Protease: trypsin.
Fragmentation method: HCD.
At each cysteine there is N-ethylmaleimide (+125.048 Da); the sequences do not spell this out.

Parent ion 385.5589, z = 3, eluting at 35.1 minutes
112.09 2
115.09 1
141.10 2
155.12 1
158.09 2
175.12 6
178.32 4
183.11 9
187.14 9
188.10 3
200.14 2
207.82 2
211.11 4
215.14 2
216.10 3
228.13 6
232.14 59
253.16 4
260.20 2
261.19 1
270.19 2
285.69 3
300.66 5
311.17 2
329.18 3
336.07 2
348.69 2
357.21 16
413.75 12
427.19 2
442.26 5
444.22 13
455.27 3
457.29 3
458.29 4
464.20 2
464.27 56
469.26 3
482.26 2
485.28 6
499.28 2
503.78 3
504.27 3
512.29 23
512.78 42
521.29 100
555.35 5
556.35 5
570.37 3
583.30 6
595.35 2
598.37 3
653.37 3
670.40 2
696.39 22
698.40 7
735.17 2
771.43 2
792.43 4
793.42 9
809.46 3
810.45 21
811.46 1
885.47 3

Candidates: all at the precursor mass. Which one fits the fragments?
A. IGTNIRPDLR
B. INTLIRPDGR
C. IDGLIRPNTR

The answer is INTLIRPDGR, option B. Matching the b and y ions to the spectrum gives 4 for A, 12 for B and 2 for C.

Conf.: confident, 99%
Ion assignments: {"112.09": "R-NH3 immonium", "158.09": "y1-NH3", "175.12": "y1", "187.14": "int(TL-CO)", "188.10": "int(NT-CO)", "200.14": "a2", "211.11": "b2-NH3", "215.14": "int(TL)", "216.10": "int(NT)", "228.13": "b2", "232.14": "y2", "270.19": "int(IR)", "300.66": "y5++", "311.17": "b3-H2O", "329.18": "b3", "348.69": "y6-NH3++", "357.21": "y6++", "413.75": "y7++", "427.19": "y4-NH3", "442.26": "b4", "444.22": "y4", "455.27": "y8-H2O++", "464.27": "y8++", "482.26": "b9-NH3++", "512.29": "y9-H2O++", "512.78": "y9-NH3++", "521.29": "y9++", "555.35": "b5", "583.30": "y5-NH3", "809.46": "y7-NH3"}